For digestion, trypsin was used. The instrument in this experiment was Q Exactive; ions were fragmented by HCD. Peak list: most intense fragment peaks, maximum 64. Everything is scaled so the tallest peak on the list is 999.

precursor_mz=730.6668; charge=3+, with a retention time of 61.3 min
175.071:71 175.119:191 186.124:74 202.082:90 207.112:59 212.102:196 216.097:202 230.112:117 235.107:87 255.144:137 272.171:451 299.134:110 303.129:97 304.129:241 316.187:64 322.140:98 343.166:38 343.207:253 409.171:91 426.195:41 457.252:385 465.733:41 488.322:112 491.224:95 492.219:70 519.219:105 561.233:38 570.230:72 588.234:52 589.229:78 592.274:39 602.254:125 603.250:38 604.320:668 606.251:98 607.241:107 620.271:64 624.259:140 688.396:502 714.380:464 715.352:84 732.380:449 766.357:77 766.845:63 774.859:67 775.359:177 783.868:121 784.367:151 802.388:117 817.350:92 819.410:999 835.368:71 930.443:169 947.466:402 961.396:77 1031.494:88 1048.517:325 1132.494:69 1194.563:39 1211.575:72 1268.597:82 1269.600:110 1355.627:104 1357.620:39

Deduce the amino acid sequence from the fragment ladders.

A precursor at m/z 730.6668 with charge 3+ means a neutral mass of 2188.979 Da.

y ladder, starting at 19.018 for water plus a proton, read from the C-terminus:
y1 175.119: +156.101 = R
y2 272.171: +97.052 = P
y3 343.207: +71.036 = A
y4 457.252: +114.045 = N
y5 604.320: +147.068 = F
y6 732.380: +128.060 = Q
y7 819.410: +87.030 = S
y8 947.466: +128.056 = Q
y9 1048.517: +101.051 = T
y10 1211.575: +163.058 = Y
y11 1268.597: +57.022 = G
y12 1355.627: +87.030 = S
What is left from the last y ion to MH+: 834.36 = an open gap

Start at 1.007 (a proton) and follow the b series from the N-terminus:
b2 175.071: +174.064 = a gap that may be A + C, or S + S (this step gives no order)
b3 322.140: +147.069 = F
b4 409.171: +87.031 = S
b6 624.259: +215.088 = a gap that may be N + T, or Q + S (this step gives no order)

b 624.259 plus y 1355.627 differs from the neutral mass plus two protons by 211.11 = a gap that may be N + P (this step gives no order)

So far the sequence reads <174.064>FS<215.088><211.11>SGYTQSQFNAPR, with masses in place of the unread parts.

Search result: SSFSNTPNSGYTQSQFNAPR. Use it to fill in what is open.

174.064 = SS (calculated 174.064)
215.088 = NT (calculated 215.091)
211.11 = PN (calculated 211.096)
Calculated mass 2188.977 Da; observed 2188.979 Da.

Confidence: 99%
Assigned peaks: 819.410 y7, 604.320 y5, 272.171 y2, 732.380 y6, 947.466 y8, 457.252 y4, 1048.517 y9, 343.207 y3, 304.129 b3-H2O, 216.097 int(NT), 212.102 int(PN), 175.119 y1, 775.359 y14-NH3²⁺, 930.443 y8-NH3, 784.367 y14²⁺ isotope, 624.259 b6, 255.144 y2-NH3, 783.868 y14²⁺, 802.388 y7-NH3, 230.112 int(TQ), 1269.600 y11 isotope, 299.134 int(PNS), 607.241 b6-NH3, 519.219 int(PNSGY), 1355.627 y12, 606.251 b6-H2O, 322.140 b3, 303.129 int(SNT), 491.224 int(QSQF), 817.350 b8-H2O, 409.171 b4, 202.082 int(SN), 1031.494 y9-NH3, 235.107 int(SF), 715.352 y6-NH3, 1268.597 y11, 961.396 b10-H2O, 1211.575 y10, 175.071 b2, 774.859 y14-H2O²⁺, 620.271 int(PNSGYT), 207.112 int(SF-CO), 1194.563 y10-NH3